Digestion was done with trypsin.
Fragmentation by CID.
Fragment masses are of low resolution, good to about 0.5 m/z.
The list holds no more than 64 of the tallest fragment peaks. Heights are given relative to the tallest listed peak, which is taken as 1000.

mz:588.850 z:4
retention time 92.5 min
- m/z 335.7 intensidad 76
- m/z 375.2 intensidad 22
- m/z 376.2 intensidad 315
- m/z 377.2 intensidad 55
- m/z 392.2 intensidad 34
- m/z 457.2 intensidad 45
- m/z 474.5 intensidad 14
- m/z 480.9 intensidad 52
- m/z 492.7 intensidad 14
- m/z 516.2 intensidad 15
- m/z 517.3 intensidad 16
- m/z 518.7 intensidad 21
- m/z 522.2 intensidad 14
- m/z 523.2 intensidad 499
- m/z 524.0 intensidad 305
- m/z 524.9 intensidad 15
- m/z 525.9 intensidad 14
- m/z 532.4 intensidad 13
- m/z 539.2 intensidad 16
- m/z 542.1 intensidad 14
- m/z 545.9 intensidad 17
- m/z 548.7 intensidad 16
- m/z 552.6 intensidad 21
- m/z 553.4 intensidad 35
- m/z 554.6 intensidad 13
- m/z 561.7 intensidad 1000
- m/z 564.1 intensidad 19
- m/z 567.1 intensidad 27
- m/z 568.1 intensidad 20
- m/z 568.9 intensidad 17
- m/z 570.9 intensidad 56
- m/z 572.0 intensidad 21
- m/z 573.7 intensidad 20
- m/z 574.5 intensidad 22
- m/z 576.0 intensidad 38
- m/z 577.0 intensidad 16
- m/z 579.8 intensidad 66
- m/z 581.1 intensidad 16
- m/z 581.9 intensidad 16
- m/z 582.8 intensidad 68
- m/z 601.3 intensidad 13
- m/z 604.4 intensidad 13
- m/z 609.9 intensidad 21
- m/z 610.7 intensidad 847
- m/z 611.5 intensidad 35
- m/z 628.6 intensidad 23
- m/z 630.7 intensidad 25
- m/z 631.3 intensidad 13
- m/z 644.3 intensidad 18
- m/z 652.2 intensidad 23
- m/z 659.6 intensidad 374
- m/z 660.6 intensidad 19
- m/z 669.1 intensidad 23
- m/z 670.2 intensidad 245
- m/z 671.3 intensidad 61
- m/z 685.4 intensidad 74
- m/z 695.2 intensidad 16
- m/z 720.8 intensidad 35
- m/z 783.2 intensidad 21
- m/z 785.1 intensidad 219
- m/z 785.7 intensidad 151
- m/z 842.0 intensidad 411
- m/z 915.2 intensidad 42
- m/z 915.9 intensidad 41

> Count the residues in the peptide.
A total of 15 residues.

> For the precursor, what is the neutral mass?
Taking the proton mass 1.00728 off the m/z and then multiplying by 4 gives 2351.371 Da.

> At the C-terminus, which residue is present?
K = lysine.

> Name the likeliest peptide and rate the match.
(tmt)-AGSLK(tmt)DPEIAELFFK(tmt), high

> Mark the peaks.
- 376.2: y1
- 377.2: y1 isotope
- 523.2: y2
- 670.2: y3
- 671.3: y3 isotope
- 685.4: b9++
- 720.8: b10++
- 785.1: b11++
- 842.0: b12++

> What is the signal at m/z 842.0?
At m/z 842.0 the ion is b12++, which denotes the first 12 residues (AGSLKDPEIAEL), charge 2+.